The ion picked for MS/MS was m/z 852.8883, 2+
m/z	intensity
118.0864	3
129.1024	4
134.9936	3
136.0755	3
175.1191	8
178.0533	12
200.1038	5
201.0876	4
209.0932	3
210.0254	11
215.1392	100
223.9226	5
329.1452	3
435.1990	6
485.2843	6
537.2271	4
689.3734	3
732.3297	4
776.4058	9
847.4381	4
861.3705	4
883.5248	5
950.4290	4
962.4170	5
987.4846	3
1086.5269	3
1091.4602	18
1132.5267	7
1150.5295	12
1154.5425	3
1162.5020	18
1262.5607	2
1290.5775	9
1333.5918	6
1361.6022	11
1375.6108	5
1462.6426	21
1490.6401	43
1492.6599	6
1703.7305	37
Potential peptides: {"DYRPAEETEAQAEPV": "99%"}
PTMs: none
Chemical formula: C72H109N19O29
Monoisotopic mass: 1703.7639 Da
Source protein: Small ribosomal subunit protein uS3 (RPS3, P05750)
Organism: Saccharomyces cerevisiae
Order not fixed by the main ion series: D1-R3, P4-E6
Peak assignments: 215.1392 is y2 | 1490.6401 is b13 | 1462.6426 is a13 | 1091.4602 is b9 | 1162.5020 is b10 | 1361.6022 is b12 | 1290.5775 is b11 | 435.1990 is b3 | 962.4170 is b8 | 200.1038 is int(AQ) | 537.2271 is b9-H2O²⁺ | 732.3297 is b6 | 861.3705 is b7 | 201.0876 is int(AE) | 329.1452 is int(EAQ) | 118.0864 is y1 | 136.0755 is Y immonium | 1262.5607 is a11

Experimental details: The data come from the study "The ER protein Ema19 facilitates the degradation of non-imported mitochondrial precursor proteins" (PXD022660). The study's record names Chlamydomonas reinhardtii and Saccharomyces cerevisiae. The peptides come from proteins digested with trypsin. Instrument used: Q Exactive HF. Fragment m/z values are singly charged equivalents where a charge could be assigned, and as recorded otherwise.